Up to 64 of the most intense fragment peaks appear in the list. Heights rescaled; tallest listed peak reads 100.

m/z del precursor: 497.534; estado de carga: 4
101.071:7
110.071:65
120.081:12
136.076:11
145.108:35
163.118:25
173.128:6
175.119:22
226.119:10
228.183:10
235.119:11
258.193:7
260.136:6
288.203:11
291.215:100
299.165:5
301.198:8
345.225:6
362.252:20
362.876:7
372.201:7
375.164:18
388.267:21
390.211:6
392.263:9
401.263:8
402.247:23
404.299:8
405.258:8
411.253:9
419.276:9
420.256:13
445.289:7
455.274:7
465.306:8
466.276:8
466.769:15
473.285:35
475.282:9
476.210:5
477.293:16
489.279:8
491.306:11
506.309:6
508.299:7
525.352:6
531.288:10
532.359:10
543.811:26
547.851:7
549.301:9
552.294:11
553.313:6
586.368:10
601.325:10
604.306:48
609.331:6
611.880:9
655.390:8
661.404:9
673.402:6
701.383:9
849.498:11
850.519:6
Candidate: [iTRAQ4plex]-LSQISLDHQK[iTRAQ4plex]EEK[iTRAQ4plex] [secure]
Mods: an iTRAQ 4-plex tag on the N-terminus, an iTRAQ 4-plex tag on K10 and an iTRAQ 4-plex tag on K13
Elemental formula: C78[13C]9H147N22[15N]3O27
Calculated monoisotopic mass: 1986.1111 Da
Explained intensity: 51%
From protein: Fibrous sheath-interacting protein 2 (Fsip2, A2ARZ3)
Organism: Mus musculus
Measured neutral mass: 1986.107 Da
Annotation: imm(Q) = 101.071 | imm(H) = 110.071 | tag ion = 145.108 | b1 = 258.193 | y1 = 291.215 | b2 = 345.225 | y6^3 = 362.876 | internal QK[iTRAQ4plex] = 401.263 | y2-18 = 402.247 | y4^2 = 411.253 | y2 = 420.256 | a3 = 445.289 | b3-18 = 455.274 | y5-18^2 = 466.276 | y5-17^2 = 466.769 | b3 = 473.285 | y5^2 = 475.282 | y3-18 = 531.288 | y6^2 = 543.811 | y3 = 549.301 | b4 = 586.368 | y7^2 = 601.325 | b5-18 = 655.390 | b5 = 673.402 | y9^2 = 701.383

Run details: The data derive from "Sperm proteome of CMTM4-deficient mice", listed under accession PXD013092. The sample is from Mus musculus. Proteolysis was carried out with trypsin. Recorded on Q Exactive.